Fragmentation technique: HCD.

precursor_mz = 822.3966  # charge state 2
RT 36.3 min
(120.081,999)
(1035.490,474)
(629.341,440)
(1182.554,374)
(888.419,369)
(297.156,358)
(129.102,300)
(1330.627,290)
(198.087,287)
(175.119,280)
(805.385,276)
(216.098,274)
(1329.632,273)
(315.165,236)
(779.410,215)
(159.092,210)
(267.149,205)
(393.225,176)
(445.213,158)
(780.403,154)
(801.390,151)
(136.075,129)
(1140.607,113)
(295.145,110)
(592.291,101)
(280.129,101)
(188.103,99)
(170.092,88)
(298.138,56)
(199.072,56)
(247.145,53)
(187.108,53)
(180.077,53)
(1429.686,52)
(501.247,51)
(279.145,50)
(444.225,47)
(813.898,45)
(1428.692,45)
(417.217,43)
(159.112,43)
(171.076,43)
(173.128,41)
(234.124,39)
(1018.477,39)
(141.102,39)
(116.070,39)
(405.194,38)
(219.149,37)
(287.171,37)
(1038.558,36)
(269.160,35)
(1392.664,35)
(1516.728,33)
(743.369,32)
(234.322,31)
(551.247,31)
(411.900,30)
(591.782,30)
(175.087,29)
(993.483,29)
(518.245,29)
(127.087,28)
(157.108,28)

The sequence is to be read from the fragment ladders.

The 2+ precursor ion, m/z 822.3966, has neutral mass 1642.779 Da.

From the C-terminus, the y series, with water plus one proton (19.018) as its origin:
y1 175.119: +156.101 = R
y3 501.247: +326.128 = a mass that would fit Y + Y
y4 629.341: +128.094 = K
y6 801.390: +172.049 = possibly D + G
y7 888.419: +87.029 = S
y8 1035.490: +147.071 = F
y9 1182.554: +147.064 = F
y10 1329.632: +147.078 = F
y11 1428.692: +99.060 = V
How far from the last y ion to MH+? 215.09 = possibly N + T, or Q + S

b-ion series, N-terminus onward, starting at 1.007 (a proton):
b2 216.098: +215.091 = possibly N + T, or Q + S
b3 315.165: +99.067 = V

That gives [gap 215.091]VFFFS[gap 172.049]K[gap 326.128]R; these steps do not settle the rest.

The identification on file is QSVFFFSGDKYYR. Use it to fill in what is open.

215.091: QS, 215.091 by calculation
172.049: GD, 172.048 by calculation
326.128: YY, 326.127 by calculation
The whole peptide comes to 1642.778 Da, against 1642.779 measured.

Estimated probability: 0.99
Annotated peaks: {"Imm-F": 120.08, "Imm-Y": 136.08, "y1-H2O": 157.11, "int. SV-CO": 159.11, "y1": 175.12, "int. SV": 187.11, "a2": 188.10, "b2-H2O": 198.09, "b2-NH3": 199.07, "b2": 216.10, "int. VF-CO": 219.15, "int. VF": 247.15, "int. FF-CO": 267.15, "a3": 287.17, "int. FF": 295.15, "b3-H2O": 297.16, "b3-NH3": 298.14, "b3": 315.17, "b4-H2O": 444.23, "b4-NH3": 445.21, "y3": 501.25, "y8++": 518.25, "y9++": 591.78, "y4": 629.34, "y6": 801.39, "y7": 888.42, "y8-NH3": 1018.48, "y8": 1035.49, "y9": 1182.55, "y10": 1329.63, "y10 isotope": 1330.63, "y11": 1428.69, "y11 isotope": 1429.69}